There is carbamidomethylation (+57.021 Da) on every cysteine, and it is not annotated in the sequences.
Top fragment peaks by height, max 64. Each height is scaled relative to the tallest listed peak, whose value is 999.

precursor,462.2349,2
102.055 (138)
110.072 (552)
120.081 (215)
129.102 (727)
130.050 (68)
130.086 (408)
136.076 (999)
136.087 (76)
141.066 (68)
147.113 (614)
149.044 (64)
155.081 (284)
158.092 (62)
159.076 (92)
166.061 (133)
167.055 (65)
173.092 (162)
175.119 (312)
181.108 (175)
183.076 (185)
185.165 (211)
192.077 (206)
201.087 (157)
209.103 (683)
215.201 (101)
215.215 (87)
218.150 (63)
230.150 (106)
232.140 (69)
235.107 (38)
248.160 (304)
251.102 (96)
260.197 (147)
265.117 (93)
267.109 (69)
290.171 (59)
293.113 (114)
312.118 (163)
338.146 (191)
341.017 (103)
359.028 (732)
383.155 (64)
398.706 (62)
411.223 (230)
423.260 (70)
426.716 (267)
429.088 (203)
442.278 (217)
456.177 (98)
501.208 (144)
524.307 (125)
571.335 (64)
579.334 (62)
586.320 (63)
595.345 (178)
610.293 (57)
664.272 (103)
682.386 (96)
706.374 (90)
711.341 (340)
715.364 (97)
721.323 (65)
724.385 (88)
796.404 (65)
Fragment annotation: 147.113 (y1), 260.197 (y2), 423.260 (y3), 586.320 (y4), 715.364 (y5), 426.716 (y6++), 209.103 (b2), 338.146 (b3), 501.208 (b4), 664.272 (b5), 129.102 (y1-H2O), 130.086 (y1-NH3), 181.108 (a2), 456.177 (internal-EYY), 102.055 (Imm-E), 110.072 (Imm-H), 136.076 (Imm-Y)
Proposed sequence: AHEYYLK, confident
Modifications: none
Formula: C44H62N10O12
Calculated mass: 922.4549 Da
Error: +0.4 ppm
Intensity explained: 45%
Measured neutral mass: 922.455 Da
Order not fixed by the main ion series: none

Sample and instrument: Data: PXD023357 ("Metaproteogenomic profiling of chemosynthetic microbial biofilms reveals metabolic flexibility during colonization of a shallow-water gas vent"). Metaproteogenomic study of filamentous chemosynthetic microbial biofilms at a shallow-water CO2/H2S gas vent, comparing a young biofilm (grown 4 days on glass slides) with an established filament community on rocks. One sample of each stage was analysed by label-free metaproteomics, with metagenomes used for protein identification. Enzymatic digestion was performed using trypsin.